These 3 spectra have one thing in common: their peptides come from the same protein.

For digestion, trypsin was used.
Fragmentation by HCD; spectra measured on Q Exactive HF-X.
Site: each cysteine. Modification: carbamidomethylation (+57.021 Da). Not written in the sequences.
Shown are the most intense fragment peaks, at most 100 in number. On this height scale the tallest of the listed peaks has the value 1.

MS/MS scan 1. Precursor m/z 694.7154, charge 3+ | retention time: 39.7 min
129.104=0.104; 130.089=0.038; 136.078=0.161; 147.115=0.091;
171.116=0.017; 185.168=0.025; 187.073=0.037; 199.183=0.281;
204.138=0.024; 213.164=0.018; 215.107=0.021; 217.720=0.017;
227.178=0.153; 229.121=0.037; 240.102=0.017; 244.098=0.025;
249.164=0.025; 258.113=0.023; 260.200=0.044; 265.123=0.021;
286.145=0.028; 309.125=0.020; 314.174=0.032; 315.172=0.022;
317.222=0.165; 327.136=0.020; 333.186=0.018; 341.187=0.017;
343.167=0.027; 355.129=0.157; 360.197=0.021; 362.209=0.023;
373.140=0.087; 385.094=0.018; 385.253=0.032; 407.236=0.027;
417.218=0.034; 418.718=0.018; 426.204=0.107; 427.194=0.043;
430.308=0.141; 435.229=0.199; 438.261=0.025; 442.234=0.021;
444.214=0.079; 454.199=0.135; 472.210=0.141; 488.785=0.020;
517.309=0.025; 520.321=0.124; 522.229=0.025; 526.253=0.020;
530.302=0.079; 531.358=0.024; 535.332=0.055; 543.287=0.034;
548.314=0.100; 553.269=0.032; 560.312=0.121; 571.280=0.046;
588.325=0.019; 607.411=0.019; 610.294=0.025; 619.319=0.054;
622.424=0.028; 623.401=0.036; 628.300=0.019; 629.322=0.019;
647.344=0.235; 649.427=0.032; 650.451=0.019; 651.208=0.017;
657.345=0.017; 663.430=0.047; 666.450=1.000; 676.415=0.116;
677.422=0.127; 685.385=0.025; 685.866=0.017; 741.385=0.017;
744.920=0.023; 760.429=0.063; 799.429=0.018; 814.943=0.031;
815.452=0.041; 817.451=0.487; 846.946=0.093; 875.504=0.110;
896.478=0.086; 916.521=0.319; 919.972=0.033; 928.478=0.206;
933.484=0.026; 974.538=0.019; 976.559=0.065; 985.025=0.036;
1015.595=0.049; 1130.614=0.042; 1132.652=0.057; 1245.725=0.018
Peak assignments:
147.115: y1 +K
535.332: y4 +PYK
663.430: y5 +K
875.504: y7 +PD
438.261: y7^2
976.559: y8 +T
488.785: y8^2
1132.652: y10 +GV
1245.725: y11 +L
744.920: y13^2 +NE
846.946: y15^2 +GM(ox)
928.478: y16^2 +Y
619.319: y16^3
985.025: y17^2 +L
227.178: b2 +IL
129.104: y1-18
130.089: y1-17
814.943: y15-64^2
896.478: y16-64^2
919.972: y16-17^2
530.302: b5-64
199.183: a2
341.187: int(PDK)
442.234: int(TPDK)
136.078: immonium Y
815.452: y15-64^2 M+1
Sequences that fit:
1. ILYGM(ox)NELGVTPDKPYKK [confident]
Probably co-isolated: EGADVVGISPTGTGK, 2+, precursor 694.36. Ions: b2 187.073, y2 204.138, b3 258.113, y4 362.209, b4 373.140, b5 472.210, y6 560.312, b6 571.280, b7 628.300, y7 647.344, b8 741.385, y8 760.429, y9 817.451, y10 916.521, y11 1015.595, y12 1130.614

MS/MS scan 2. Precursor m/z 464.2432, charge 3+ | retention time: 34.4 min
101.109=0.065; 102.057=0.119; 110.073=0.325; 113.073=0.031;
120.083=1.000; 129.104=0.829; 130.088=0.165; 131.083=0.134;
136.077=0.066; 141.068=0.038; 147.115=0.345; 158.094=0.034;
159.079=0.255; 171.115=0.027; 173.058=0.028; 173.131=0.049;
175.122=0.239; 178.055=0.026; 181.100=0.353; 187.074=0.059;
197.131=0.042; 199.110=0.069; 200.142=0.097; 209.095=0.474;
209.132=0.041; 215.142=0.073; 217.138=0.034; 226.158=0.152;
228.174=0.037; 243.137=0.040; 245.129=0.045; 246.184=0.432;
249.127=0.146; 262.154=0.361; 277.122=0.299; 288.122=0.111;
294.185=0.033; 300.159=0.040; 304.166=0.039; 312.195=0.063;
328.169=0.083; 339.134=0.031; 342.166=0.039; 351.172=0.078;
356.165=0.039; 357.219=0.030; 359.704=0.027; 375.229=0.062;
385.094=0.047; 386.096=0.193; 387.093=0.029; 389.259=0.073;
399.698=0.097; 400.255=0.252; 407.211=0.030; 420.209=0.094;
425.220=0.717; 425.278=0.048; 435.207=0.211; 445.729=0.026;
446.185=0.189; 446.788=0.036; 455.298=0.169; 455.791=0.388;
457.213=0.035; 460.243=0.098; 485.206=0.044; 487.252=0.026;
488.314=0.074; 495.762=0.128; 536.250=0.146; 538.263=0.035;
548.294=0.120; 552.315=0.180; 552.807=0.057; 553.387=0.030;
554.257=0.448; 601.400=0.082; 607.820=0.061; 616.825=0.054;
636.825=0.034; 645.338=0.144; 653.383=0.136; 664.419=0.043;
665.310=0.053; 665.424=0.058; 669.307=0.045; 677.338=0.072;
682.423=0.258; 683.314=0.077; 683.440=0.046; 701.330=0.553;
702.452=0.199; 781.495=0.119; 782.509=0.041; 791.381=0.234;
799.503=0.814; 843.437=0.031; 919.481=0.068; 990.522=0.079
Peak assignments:
175.122: y1 +R
304.166: y2 +E
435.207: y3 +M
548.294: y4 +L
677.338: y5 +E
791.381: y6 +N
919.481: y7 +K
460.243: y7^2
990.522: y8 +A
495.762: y8^2
616.825: y10^2 +EI
645.338: y11^2 +G
159.079: b2 +TG
288.122: b3 +E
843.437: b8
158.094: y1-17
487.252: y8-17^2
607.820: y10-18^2
636.825: y11-17^2
141.068: b2-18
131.083: a2
101.109: immonium K
102.057: immonium E
Sequences that fit:
1. TGEIAKNELMER [confident]
Probably co-isolated: KPTLIEVK, 2+, precursor 464.30. Ions: y1 147.115, b2 226.158, y2 246.184, y3 375.229, y4 488.314, y5 601.400, b6 682.423, y6 702.452, b7 781.495, y7 799.503

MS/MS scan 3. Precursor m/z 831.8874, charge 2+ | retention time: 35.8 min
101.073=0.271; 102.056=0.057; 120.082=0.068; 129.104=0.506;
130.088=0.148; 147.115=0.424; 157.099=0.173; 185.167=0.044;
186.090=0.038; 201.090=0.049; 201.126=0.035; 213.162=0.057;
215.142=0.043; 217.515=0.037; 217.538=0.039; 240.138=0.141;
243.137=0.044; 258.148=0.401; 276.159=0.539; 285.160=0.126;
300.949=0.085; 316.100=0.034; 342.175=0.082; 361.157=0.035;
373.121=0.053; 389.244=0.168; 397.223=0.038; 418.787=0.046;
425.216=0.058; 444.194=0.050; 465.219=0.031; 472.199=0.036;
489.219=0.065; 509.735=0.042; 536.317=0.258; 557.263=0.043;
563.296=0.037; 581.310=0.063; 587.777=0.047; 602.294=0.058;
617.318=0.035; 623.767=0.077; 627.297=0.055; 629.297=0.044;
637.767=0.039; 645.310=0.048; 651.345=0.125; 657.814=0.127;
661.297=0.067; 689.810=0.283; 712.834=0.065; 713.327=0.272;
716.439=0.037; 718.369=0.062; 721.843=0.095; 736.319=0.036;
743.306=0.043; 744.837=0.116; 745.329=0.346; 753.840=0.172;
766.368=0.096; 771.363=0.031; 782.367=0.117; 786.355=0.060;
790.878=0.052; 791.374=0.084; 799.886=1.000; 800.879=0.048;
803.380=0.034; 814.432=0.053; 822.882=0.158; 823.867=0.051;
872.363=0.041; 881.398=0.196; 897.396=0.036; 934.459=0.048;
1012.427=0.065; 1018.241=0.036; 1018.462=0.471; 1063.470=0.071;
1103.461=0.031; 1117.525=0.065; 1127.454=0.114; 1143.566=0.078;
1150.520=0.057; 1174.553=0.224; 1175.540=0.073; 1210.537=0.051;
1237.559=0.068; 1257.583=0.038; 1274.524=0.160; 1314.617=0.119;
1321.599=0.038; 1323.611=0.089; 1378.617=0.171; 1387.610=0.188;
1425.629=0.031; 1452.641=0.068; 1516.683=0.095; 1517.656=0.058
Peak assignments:
147.115: y1 +K
276.159: y2 +E
389.244: y3 +I
536.317: y4 +F
651.345: y5 +D
766.368: y6 +D
881.398: y7 +D
1018.462: y8 +H
509.735: y8^2
1117.525: y9 +V
1174.553: y10 +G
587.777: y10^2
1321.599: y11 +M(ox)
661.297: y11^2
1378.617: y12 +G
689.810: y12^2
753.840: y13^2 +Q
803.380: y14^2 +V
157.099: b2 +GV
285.160: b3 +Q
489.219: b5 +GM(ox)
645.310: b7 +GV
782.367: b8 +H
897.396: b9 +D
1012.427: b10 +D
1127.454: b11 +D
1274.524: b12 +F
637.767: b12^2
1387.610: b13 +I
130.088: y1-17
258.148: y2-18
1257.583: y11-64
629.297: y11-64^2
1314.617: y12-64
657.814: y12-64^2
721.843: y13-64^2
744.837: y13-18^2
745.329: y13-17^2
581.310: b7-64
627.297: b7-18
718.369: b8-64
1323.611: b13-64
129.104: a2
617.318: a7
799.886: parent-64^2
822.882: parent-18^2
186.090: int(QG)
215.142: int(IE-28)
243.137: int(IE)
361.157: int(GM(ox)GV)
101.073: immonium Q
102.056: immonium E
120.082: immonium F
Sequences that fit:
1. GVQGM(ox)GVHDDDFIEK [confident]

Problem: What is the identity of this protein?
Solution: DNA gyrase subunit A (gyrA, A0AAW9K1X2, Carnobacterium maltaromaticum).

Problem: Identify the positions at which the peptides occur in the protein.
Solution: ILYGMNELGVTPDKPYKK (49-66), TGEIAKNELMER (402-413), GVQGMGVHDDDFIEK (533-547).

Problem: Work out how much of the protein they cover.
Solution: Together they cover 45 out of 849 residues (5%).